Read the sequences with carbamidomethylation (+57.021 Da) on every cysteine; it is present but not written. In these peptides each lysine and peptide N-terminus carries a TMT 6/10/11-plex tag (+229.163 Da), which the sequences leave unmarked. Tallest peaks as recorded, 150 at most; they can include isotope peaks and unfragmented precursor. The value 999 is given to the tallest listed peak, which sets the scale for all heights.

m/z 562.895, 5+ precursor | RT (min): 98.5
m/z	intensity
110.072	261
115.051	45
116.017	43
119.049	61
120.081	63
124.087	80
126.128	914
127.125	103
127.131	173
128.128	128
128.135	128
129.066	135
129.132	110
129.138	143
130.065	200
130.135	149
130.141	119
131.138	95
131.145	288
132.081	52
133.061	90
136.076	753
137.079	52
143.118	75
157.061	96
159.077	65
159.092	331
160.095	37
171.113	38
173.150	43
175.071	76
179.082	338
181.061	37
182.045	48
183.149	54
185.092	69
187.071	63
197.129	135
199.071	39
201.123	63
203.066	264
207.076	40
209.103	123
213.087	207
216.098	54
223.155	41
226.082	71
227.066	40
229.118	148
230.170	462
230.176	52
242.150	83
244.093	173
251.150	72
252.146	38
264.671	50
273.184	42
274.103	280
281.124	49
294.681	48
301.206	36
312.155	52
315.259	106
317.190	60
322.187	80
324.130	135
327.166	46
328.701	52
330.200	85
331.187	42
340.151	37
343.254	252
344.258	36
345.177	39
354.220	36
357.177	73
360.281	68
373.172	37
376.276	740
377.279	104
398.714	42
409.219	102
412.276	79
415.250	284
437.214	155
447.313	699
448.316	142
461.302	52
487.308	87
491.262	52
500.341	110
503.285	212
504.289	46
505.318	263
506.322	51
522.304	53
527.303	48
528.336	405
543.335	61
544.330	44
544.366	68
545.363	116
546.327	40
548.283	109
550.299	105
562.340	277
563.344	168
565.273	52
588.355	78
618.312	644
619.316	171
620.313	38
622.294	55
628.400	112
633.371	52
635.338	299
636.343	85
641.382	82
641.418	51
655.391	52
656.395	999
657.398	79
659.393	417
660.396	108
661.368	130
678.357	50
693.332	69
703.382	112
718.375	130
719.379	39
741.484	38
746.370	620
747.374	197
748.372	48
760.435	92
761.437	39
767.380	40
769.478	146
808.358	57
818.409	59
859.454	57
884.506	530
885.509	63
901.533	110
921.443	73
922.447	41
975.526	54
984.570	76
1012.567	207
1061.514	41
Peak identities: y1 at 376.276, y2 at 447.313, y4 at 659.393, y4²⁺ at 330.200, b1 at 343.254, b2 at 503.285, b3 at 618.312, b4 at 746.370, b5 at 859.454, b7 at 1061.514, y3-H2O at 544.330, y4-H2O at 641.382, a1 at 315.259, a4 at 718.375, internal-SDA at 274.103, internal-AHL at 322.187, internal-DAH at 324.130, internal-DQI at 357.177, internal-SDAV at 373.172, internal-LDAH at 437.214, imm(H) at 110.072, whole tag at 230.170, tag reporter at 126.128, tag reporter at 127.125, tag reporter at 127.131, tag reporter at 128.128, tag reporter at 128.135, tag reporter at 129.132, tag reporter at 129.138, tag reporter at 130.135, tag reporter at 130.141, tag reporter at 131.138, tag reporter at 131.145, b1 M+1 at 344.258, y1 M+1 at 377.279, y2 M+1 at 448.316, b2 M+1 at 504.289, b3 M+1 at 619.316, b3 M+2 at 620.313, y4 M+1 at 660.396, a4 M+1 at 719.379, b4 M+1 at 747.374, b4 M+2 at 748.372
Best hit: ICDQISDAVLDAHLQQDPDAK
Assignment confidence: fairly high, 90%
Modified residues: only the fixed ones; Intensity explained: 43%; Bond coverage: 9 of 20; From protein: S-adenosylmethionine synthase isoform type-2 (MAT2A, P31153); Position in protein: 33-53

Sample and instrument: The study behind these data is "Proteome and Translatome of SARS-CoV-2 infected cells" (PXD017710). Material from Homo sapiens was analysed. Conditions of this sample: run type: fraction series; material: cells; fraction: 3. The protein sample was treated with trypsin for digestion. Instrument: Q Exactive HF; fragmentation: HCD.